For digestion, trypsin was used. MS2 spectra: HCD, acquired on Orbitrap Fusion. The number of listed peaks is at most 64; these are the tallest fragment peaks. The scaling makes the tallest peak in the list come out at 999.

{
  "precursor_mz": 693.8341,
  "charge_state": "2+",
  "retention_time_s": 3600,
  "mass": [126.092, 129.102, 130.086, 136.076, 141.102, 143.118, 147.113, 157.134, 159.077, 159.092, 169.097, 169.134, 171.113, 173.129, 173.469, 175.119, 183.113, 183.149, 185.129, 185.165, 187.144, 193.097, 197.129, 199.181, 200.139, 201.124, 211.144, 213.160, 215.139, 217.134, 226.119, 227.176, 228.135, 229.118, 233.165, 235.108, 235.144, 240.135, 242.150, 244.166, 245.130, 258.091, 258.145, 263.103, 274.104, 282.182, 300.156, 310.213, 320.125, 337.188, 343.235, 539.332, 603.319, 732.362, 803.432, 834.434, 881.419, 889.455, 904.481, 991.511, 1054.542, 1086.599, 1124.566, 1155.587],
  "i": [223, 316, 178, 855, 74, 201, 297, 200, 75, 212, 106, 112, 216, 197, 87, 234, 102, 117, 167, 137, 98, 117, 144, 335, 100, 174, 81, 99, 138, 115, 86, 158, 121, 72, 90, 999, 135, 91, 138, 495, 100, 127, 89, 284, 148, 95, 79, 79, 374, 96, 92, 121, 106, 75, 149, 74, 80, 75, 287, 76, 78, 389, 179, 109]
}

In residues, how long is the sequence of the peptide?
Residues: 12.

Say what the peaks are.
235.108 a2+; 136.076 imm(Y); 244.166 y2+; 320.125 b3+; 129.102 y1-H2O+; 147.113 y1+; 904.481 y8+; 263.103 b2+; 1124.566 y10+; 130.086 y1-NH3+; 803.432 y7+; 603.319 y5+; 343.235 y3+

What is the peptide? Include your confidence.
DFGYTSIMEVPK, 0.99

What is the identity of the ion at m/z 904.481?
m/z 904.481, ion y8+, the last 8 residues (TSIMEVPK), charge 1+.

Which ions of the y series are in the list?
y1, y2, y3, y5, y7, y8 and y10.

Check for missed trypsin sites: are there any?
No site was missed.

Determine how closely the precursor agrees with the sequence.
The m/z should be 693.8341 in theory, so the error is 0.0 ppm.